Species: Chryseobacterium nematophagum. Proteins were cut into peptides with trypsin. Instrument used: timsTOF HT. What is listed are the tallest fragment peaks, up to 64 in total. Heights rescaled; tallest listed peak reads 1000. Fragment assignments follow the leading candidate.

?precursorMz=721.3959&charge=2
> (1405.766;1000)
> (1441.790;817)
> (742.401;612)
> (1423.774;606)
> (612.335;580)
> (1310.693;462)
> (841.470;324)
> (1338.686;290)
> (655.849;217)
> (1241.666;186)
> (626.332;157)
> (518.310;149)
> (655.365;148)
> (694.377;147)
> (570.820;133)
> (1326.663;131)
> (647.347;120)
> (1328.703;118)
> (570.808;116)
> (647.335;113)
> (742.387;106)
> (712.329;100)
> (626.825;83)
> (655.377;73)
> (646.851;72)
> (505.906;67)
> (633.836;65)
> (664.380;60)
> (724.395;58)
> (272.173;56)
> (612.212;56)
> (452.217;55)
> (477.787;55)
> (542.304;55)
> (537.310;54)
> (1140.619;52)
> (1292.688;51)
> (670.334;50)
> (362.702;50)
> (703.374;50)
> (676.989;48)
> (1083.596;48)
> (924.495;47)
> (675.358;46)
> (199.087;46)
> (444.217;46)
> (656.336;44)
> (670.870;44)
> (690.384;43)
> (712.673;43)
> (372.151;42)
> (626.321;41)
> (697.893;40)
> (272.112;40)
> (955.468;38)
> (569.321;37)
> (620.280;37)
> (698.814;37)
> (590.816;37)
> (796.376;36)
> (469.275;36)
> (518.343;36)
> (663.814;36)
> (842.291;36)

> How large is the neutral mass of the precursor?
In daltons, 1440.777, from (m/z − 1.00728) × 2.

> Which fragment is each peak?
272.173 → y2
518.310 → y4
655.365 → y5
742.401 → y6
841.470 → y7
477.787 → y8(2+)
1083.596 → y9
542.304 → y9(2+)
1140.619 → y10
570.808 → y10(2+)
1241.666 → y11
1328.703 → y12
924.495 → b9
724.395 → y6-H2O
362.702 → y6-H2O(2+)
469.275 → y8-NH3(2+)
612.335 → y11-H2O(2+)
1310.693 → y12-H2O
655.849 → y12-H2O(2+)
656.336 → y12-NH3(2+)
1441.790 → parent

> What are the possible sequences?
LSTGELVSHFVPR (99%)

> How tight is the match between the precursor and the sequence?
Calc. m/z 721.3935, error +3.3 ppm.